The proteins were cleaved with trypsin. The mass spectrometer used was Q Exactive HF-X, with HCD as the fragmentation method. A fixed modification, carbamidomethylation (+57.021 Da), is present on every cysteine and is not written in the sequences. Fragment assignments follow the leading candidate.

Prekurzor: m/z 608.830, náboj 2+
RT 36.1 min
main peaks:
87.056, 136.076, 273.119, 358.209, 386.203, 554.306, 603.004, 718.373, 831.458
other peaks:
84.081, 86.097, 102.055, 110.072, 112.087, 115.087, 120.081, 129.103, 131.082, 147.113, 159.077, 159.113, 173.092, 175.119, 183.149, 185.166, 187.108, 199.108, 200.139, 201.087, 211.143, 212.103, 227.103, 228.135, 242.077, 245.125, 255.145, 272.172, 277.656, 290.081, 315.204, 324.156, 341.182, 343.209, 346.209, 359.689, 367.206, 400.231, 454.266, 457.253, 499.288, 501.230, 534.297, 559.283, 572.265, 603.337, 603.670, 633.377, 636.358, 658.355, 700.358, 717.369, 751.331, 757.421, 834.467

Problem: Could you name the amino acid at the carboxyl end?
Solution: Lysine, symbol K.

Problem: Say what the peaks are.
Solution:
y1 147.113
y4 346.209
y8 718.373
y8^2+ 359.689
y9 831.458
b2 159.077
b3 273.119
b4 386.203
b5 499.288
y1-H2O 129.103
y2-H2O 200.139
y8-H2O 700.358
a2 131.082
a3 245.125
a4 358.209
internal PSSTGA 501.230
K-NH3 immonium 84.081
L/I immonium 86.097
N immonium 87.056

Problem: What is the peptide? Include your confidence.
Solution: {"SANIIPSSTGAAK": "near certain"}

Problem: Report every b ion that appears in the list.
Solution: b2, b3, b4 and b5.

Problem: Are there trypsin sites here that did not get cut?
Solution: None.

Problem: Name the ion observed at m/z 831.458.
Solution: The ion y9 accounts for m/z 831.458: the last 9 residues (IPSSTGAAK), charge 1+.

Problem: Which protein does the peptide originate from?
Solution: Glyceraldehyde-3-phosphate dehydrogenase (GAP, D7FSU9), residues 245 to 257.